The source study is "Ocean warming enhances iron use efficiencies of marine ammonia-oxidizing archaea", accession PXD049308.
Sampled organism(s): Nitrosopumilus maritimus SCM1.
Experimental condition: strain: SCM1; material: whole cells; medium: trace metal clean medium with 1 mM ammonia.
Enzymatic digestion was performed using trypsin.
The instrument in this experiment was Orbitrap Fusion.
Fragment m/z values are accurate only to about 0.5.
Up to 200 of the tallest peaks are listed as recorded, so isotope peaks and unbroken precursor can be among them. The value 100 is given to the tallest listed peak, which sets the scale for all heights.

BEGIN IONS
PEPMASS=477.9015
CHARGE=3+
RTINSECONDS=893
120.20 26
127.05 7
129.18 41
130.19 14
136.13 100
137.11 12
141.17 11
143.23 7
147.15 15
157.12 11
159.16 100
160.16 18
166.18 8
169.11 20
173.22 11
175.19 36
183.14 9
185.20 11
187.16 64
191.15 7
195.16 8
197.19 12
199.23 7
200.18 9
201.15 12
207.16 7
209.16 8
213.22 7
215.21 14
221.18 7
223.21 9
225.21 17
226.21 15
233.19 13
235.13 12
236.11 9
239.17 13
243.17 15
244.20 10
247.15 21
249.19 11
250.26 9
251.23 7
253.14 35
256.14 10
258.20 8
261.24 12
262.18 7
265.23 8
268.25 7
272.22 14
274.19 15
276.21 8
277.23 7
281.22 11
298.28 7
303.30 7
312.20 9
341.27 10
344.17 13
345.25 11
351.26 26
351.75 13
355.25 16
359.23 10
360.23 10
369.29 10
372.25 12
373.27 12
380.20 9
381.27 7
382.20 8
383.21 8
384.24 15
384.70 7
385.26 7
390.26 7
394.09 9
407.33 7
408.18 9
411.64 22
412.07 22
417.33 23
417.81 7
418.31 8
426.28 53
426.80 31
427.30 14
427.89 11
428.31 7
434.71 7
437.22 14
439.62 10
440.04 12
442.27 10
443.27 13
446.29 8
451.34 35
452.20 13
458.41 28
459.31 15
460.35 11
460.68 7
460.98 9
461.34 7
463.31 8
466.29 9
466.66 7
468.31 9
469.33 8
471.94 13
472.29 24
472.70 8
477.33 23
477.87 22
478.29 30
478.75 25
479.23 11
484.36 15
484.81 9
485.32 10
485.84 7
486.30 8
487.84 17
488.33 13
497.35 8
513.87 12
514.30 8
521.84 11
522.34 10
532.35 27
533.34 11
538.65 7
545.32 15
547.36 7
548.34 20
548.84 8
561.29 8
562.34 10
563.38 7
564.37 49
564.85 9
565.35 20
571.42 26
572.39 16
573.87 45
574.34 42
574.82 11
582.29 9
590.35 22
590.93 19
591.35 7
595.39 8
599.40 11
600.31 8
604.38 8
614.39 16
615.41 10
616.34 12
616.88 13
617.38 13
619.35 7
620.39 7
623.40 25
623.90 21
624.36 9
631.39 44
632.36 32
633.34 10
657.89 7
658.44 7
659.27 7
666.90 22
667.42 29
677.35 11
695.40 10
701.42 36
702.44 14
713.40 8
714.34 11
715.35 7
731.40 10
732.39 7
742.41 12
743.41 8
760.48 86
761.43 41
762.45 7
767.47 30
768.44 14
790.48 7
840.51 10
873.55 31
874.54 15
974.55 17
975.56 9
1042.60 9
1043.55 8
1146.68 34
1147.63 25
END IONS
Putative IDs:
#1 DHHGNAVHLFER (very high, 99%)
Formula: C62H90N22O18 | Cleavages seen: 8 of 11
Peak identities: y4 at 564.37 | y1 at 175.19 | y5 at 701.42 | y3 at 451.34 | b2 at 253.14 | Imm-F at 120.20 | y10 2+ at 590.35 | y5 isotope at 702.44 | y3 isotope at 452.20 | b2-H2O at 235.13 | y1-H2O at 157.12 | y9 2+ at 521.84 | b7 at 731.40 | b10 2+ at 564.85 | y9 at 1042.60 | b5 at 561.29 | b8 2+ at 434.71 | b3 at 390.26 | y4-NH3 at 547.36